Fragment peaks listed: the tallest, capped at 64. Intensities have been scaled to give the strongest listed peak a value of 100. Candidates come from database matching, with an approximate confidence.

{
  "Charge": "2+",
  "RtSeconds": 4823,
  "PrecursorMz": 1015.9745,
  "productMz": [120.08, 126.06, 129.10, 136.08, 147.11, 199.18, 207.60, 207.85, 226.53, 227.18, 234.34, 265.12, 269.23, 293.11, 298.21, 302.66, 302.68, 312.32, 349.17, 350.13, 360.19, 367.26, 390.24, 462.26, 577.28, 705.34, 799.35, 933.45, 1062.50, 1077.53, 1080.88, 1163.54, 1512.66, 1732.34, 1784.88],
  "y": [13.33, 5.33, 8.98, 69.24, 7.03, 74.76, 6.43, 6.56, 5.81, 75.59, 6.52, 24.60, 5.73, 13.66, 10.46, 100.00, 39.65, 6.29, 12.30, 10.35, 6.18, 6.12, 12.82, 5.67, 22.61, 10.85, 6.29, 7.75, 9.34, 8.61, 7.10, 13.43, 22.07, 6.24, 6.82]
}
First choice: LIYEGEYTEDIQDLSDK, probability 99%
Elemental formula: C89H135N19O35
Theoretical neutral mass: 2029.9368 Da
Cleavages seen: 10 of 16
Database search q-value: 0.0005
Precursor neutral mass: 2029.934 Da
Ion assignments: 129.10 = y1-H2O; 136.08 = immonium Y; 147.11 = y1; 199.18 = a2; 227.18 = b2; 265.12 = YT internal; 293.11 = YE internal; 349.17 = y3; 350.13 = YEG internal; 390.24 = b3; 462.26 = y4; 705.34 = b6; 933.45 = y8; 1062.50 = y9; 1163.54 = y10; 1512.66 = y13

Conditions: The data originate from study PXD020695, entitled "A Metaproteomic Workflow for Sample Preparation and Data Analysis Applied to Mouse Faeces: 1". The sample: organism: mouse gut metagenome; material: faeces. The sample was digested using trypsin. Measured on Q Exactive HF (HCD).